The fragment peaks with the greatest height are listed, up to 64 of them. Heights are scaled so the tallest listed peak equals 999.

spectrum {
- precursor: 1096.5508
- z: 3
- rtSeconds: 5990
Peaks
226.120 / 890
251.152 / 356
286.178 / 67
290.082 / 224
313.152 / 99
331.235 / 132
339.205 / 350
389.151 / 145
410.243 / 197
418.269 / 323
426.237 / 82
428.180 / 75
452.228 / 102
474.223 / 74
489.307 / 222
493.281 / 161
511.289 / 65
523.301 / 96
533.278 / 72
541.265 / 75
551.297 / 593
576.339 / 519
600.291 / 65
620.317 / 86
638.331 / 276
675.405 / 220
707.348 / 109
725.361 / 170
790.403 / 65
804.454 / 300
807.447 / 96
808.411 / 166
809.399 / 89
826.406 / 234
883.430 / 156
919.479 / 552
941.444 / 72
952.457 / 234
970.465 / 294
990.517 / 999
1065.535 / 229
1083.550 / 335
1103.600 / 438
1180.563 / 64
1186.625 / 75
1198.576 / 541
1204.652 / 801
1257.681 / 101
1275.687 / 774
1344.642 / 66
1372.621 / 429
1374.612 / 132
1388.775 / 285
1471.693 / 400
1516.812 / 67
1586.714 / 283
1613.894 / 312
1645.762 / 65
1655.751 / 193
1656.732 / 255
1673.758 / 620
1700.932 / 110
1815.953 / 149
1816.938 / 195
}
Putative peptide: none found
Neutral mass: 3286.631 Da

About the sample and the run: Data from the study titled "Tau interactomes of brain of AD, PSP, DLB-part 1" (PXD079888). The sample derives from Homo sapiens. Digest: trypsin. Instrument used: Q Exactive. Fragmentation used: HCD.